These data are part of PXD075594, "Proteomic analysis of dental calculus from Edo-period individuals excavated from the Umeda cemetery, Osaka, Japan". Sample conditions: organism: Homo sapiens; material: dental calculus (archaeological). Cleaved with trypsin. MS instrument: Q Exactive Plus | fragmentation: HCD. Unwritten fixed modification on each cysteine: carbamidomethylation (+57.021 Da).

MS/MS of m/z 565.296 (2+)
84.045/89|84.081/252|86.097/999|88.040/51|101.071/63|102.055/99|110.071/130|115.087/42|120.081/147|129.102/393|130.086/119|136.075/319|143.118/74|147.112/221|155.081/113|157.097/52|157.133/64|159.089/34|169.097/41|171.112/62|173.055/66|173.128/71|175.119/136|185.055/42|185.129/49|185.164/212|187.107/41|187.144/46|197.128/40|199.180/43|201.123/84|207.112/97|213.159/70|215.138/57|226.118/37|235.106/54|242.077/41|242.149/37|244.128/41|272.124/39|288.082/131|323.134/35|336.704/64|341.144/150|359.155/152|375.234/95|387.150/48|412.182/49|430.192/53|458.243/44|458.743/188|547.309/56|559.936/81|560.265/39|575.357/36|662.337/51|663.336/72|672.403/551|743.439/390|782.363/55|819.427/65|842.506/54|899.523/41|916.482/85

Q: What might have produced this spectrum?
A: DDGVAPSLTVR - 99%

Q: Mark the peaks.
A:
m/z 86.097: immonium L/I
m/z 672.403: y6
m/z 743.439: y7
m/z 359.155: a4
m/z 175.119: y1
m/z 288.082: b3
m/z 375.234: y3
m/z 336.704: y6++
m/z 842.506: y8
m/z 88.040: a1
m/z 387.150: b4
m/z 899.523: y9
m/z 272.124: internal-DGV

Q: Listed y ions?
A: y1, y3, y6, y7, y8 and y9.

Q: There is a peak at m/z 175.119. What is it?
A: m/z 175.119 is due to y1, that is, the last residue (R), charge 1+.